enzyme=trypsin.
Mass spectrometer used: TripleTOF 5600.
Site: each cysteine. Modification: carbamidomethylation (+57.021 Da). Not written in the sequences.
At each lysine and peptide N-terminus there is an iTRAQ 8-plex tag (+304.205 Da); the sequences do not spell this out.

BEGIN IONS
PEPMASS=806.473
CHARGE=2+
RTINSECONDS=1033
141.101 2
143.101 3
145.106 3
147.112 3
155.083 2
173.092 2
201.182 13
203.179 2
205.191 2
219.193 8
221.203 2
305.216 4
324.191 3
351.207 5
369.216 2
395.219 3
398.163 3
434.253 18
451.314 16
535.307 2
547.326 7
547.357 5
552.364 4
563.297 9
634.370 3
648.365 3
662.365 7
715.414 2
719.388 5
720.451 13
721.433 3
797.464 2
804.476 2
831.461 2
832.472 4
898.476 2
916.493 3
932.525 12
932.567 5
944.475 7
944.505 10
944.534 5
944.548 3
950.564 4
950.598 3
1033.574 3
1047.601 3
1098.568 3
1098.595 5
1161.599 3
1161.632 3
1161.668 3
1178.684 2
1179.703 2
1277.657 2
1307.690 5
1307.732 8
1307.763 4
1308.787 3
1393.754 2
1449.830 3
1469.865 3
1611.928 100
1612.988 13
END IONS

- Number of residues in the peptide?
  Peptide length = 9 residues.

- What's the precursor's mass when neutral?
  First m/z − 1.00728, then × 2: 1610.931 Da.

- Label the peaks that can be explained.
  451.314 -> y1 +K; 1178.684 -> y8; 434.253 -> b1 +E; 563.297 -> b2 +E; 662.365 -> b3 +V; 719.388 -> b4 +G; 832.472 -> b5 +L; 1161.632 -> b8 +TLD; 932.567 -> y6-H2O; 1161.668 -> y8-NH3; 535.307 -> a2; 634.370 -> a3; 804.476 -> a5; 797.464 -> prec-H2O^2

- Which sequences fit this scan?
  EEVGLTLDK
Estimated probability: 0.99

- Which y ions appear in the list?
  y1 and y8.

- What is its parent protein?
  RuBisCO large subunit-binding protein subunit beta (Ahy_A07g036958, A0A445CHG7), residues 359 to 367; number of other genes with the same peptide: 2.

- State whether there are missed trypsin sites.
  None.

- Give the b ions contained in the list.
  b1, b2, b3, b4, b5 and b8.